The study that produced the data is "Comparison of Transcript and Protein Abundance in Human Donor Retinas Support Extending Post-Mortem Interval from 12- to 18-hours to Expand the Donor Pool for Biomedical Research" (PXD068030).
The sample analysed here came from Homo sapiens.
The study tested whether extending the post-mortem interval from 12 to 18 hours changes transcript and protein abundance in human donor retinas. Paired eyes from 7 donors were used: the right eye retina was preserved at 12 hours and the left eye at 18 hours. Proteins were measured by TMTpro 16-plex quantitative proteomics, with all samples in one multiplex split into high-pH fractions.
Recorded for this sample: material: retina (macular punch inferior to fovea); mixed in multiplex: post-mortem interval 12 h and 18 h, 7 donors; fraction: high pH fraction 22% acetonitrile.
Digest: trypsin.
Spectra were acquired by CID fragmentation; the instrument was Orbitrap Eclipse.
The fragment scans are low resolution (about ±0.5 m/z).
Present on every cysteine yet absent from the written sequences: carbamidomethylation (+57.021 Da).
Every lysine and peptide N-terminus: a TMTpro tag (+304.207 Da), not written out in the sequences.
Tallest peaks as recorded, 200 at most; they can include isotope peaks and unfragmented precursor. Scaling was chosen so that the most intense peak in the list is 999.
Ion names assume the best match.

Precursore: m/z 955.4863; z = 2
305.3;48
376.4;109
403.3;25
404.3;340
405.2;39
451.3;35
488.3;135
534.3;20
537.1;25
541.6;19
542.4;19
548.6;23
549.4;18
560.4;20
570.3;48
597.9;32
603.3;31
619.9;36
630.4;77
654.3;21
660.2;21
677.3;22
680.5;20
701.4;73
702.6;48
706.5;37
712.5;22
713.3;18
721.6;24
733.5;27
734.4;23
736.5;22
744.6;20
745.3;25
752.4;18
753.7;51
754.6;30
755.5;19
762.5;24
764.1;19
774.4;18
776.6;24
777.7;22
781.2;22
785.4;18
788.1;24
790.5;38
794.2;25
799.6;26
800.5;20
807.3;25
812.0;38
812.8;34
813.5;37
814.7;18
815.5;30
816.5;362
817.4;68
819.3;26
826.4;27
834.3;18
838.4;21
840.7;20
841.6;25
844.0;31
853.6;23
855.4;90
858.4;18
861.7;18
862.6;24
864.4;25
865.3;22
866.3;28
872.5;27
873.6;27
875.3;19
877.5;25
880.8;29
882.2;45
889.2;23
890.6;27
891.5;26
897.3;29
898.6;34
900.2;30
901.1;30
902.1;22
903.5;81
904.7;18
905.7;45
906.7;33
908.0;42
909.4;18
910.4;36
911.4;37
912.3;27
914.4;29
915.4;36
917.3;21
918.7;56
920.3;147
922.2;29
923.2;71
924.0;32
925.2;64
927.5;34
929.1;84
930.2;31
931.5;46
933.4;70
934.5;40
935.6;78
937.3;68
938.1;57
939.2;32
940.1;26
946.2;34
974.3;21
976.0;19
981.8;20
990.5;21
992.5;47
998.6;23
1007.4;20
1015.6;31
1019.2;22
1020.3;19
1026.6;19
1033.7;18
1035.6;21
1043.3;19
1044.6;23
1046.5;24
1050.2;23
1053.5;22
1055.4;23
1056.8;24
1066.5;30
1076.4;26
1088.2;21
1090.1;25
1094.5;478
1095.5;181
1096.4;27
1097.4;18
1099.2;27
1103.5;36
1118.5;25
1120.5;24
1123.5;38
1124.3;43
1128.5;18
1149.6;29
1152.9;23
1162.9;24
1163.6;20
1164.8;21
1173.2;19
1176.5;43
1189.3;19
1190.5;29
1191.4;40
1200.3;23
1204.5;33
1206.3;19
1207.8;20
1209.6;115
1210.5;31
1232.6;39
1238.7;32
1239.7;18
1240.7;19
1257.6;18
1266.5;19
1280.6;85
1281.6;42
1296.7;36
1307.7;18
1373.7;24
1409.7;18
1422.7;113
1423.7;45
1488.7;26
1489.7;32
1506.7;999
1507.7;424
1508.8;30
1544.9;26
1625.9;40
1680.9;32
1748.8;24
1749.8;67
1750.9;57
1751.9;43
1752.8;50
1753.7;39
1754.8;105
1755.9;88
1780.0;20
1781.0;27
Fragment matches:
- a1, 376.4
- b1, 404.3
- b1 iso1, 405.2
- y4, 488.3
- y5, 603.3
- b3, 630.4
- b4, 701.4
- y6, 734.4
- b5, 816.5
- b5 iso1, 817.4
- b6, 903.5
- y7, 920.3
- y9, 1094.5
- y9 iso1, 1095.5
- b8, 1176.5
- y10, 1209.6
- y10 iso1, 1210.5
- y11, 1280.6
- y11 iso1, 1281.6
- b10, 1422.7
- b10 iso1, 1423.7
- y13-H2O, 1488.7
- y13-NH3, 1489.7
- y13, 1506.7
- y13 iso1, 1507.7
Matches:
  VPEAN(deam)SSWMDTVIR, probability 0.99
Mods: deamidation on N5
Formula: C77[13C]7H133N19[15N]2O27S
Intensity explained: 44%
Bond coverage: 9 of 13
Protein match: Dihydrolipoyllysine-residue acetyltransferase component of pyruvate dehydrogenase complex, mitochondrial (DLAT, P10515)
Residues: 491-504
Organism: Homo sapiens
Observed mass: 1908.958 Da
Stretches of unproven order: P2-E3, T11-R14